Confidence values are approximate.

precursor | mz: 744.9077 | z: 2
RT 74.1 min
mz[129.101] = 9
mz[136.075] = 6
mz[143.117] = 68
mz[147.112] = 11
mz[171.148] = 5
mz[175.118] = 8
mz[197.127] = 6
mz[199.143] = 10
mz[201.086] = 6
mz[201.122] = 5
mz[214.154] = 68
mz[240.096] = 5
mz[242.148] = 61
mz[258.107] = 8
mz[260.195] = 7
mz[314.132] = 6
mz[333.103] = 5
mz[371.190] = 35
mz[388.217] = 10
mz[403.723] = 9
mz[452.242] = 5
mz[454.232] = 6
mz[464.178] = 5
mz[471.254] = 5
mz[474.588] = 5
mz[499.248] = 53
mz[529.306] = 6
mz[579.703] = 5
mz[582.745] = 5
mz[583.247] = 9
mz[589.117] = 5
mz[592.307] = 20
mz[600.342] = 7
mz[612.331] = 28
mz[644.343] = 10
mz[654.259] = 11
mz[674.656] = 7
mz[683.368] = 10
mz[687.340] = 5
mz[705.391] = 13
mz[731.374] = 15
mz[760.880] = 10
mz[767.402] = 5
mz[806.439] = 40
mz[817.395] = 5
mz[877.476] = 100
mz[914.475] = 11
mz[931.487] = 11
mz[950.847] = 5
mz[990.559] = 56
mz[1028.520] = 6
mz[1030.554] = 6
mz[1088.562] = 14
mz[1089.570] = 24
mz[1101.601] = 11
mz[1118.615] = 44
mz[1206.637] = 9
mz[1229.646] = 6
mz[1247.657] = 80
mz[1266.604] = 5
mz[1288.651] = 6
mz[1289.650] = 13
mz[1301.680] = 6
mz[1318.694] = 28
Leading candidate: (cam)-LAEQIATLC(cam)ATLK
Est. probability: 85%
Theoretical neutral mass: 1487.8018 Da; Mass error: -0.6 ppm; Backbone bonds with an ion: 10 of 12; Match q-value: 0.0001; Neutral mass: 1487.801 Da
Identified fragments: 129.10 is y1-H2O | 143.12 is a1 | 147.11 is y1 | 201.09 is internal AE | 214.15 is a2 | 240.10 is internal EQ-H2O | 242.15 is b2 | 258.11 is internal EQ | 260.20 is y2 | 371.19 is b3 | 403.72 is y7(2+) | 471.25 is a4 | 499.25 is b4 | 592.31 is y5 | 612.33 is b5 | 683.37 is b6 | 705.39 is y6 | 806.44 is y7 | 877.48 is y8 | 990.56 is y9 | 1118.62 is y10 | 1229.65 is y11-H2O | 1247.66 is y11 | 1301.68 is y12-NH3 | 1318.69 is y12

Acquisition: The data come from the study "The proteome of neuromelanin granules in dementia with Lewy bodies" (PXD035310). Sample species: Homo sapiens. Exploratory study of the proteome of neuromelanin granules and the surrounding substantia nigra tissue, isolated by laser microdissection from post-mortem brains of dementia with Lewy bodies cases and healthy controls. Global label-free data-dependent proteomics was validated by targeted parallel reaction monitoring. The enzyme used for digestion was trypsin. For these measurements the instrument was Orbitrap Fusion Lumos and fragmentation was done by HCD.